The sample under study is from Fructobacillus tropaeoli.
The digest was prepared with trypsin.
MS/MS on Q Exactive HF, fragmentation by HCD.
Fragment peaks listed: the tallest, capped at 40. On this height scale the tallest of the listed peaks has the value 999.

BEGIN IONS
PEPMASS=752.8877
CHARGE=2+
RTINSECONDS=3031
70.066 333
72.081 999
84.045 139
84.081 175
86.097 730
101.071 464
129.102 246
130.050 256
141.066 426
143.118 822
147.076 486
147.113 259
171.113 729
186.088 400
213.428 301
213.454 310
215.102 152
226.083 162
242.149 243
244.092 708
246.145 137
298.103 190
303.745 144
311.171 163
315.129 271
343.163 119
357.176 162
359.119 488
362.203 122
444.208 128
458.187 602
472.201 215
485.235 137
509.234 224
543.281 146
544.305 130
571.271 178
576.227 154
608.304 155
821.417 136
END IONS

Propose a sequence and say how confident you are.
VDQDIIGGVVM[Oxidation]QSK
Conf.: secure, 99%

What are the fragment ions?
ion	m/z
immonium V	72.081
immonium L/I	86.097
b4	458.187
internal DQD	359.119
immonium Q	101.071
y1	147.113
y1-H2O	129.102
y4	509.234
internal DQDI	472.201
b5	571.271
immonium K-NH3	84.081
internal QDI	357.176
y5	608.304
b2	215.102
immonium Q-NH3	84.045
y8	821.417
y5-CH4SO	544.305
y3	362.203
b3	343.163

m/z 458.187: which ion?
The ion observed at m/z 458.187 is b4. It represents the first 4 residues (VDQD), charge 1+.

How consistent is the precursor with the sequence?
From the calculated m/z, 752.8874, an error of +0.4 ppm follows.